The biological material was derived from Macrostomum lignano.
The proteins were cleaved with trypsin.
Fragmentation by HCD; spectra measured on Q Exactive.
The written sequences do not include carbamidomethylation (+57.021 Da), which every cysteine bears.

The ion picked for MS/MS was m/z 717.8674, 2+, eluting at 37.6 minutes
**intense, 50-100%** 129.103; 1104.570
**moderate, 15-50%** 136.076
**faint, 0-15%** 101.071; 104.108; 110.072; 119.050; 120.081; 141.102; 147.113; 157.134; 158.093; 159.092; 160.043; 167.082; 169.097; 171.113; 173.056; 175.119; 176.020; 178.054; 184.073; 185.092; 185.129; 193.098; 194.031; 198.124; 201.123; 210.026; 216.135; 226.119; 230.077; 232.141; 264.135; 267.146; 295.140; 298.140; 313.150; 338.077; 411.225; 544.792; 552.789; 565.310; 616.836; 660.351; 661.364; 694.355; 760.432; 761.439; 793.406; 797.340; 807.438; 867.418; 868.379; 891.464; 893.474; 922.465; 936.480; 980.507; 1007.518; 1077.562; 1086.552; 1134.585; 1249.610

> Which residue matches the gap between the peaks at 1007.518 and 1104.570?
Between the peaks lies a gap of 97.052, matching proline (P), for which the residue mass is 97.053.

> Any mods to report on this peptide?
No modification to report.

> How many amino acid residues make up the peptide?
Length: 13 residues.

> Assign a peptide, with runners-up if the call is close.
1) DSKPAELESFVGR: 99%

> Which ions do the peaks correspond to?
175.12 (y1), 232.14 (y2), 565.31 (y5), 694.36 (y6), 807.44 (y7), 936.48 (y8), 1007.52 (y9), 1104.57 (y10), 552.79 (y10^2+), 616.84 (y11^2+), 660.35 (y12^2+), 158.09 (y1-NH3), 1086.55 (y10-H2O), 313.15 (b3-H2O), 298.14 (int PAE), 411.23 (int PAEL), 120.08 (imm. F)

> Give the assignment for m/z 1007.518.
m/z 1007.518 is y9: the last 9 residues (AELESFVGR), charge 1+.

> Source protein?
Dyp-type peroxidase C-terminal domain-containing protein (BOX15_Mlig007230g1, A0A267FRU4), residues 267 to 279; number of other genes with the same peptide: 3.

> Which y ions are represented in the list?
y1, y2, y5, y6, y7, y8, y9, y10, y11 and y12.

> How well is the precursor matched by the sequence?
We calculate m/z 717.8648, so the error is +3.6 ppm.